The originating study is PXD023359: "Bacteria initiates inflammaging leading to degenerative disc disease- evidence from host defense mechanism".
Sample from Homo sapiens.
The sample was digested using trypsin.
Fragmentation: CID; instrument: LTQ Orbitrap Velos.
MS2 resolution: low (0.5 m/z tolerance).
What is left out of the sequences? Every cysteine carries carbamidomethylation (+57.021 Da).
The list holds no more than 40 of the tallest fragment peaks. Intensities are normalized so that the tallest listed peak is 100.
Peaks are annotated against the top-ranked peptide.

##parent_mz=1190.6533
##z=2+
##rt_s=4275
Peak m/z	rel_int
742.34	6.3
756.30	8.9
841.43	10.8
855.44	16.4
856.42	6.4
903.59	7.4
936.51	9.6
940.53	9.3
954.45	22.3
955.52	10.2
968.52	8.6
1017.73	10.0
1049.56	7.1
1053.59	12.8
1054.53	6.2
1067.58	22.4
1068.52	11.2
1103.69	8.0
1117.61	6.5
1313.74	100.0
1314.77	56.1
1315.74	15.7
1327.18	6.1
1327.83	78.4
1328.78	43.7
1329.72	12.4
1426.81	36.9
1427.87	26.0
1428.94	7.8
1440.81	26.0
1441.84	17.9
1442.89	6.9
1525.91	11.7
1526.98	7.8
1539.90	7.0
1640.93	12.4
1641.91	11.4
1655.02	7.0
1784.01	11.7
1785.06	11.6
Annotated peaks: 903.59 (y8) | 1103.69 (y10 +AE) | 1313.74 (y12 +PL) | 1426.81 (y13 +L) | 1525.91 (y14 +V) | 1640.93 (y15 +D) | 1784.01 (y16 +E(+14.02)) | 855.44 (b8) | 954.45 (b9 +V) | 1067.58 (b10 +L) | 936.51 (b9-H2O) | 1049.56 (b10-H2O) | 856.42 (b8 isotope) | 955.52 (b9 isotope) | 1068.52 (b10 isotope) | 1314.77 (y12 isotope) | 1427.87 (y13 isotope) | 1526.98 (y14 isotope) | 1641.91 (y15 isotope) | 1785.06 (y16 isotope)
Best hit: VPTADLE(+14.02)DVLPLAEDITNILSK (0.30)
Measured neutral mass: 2379.292 Da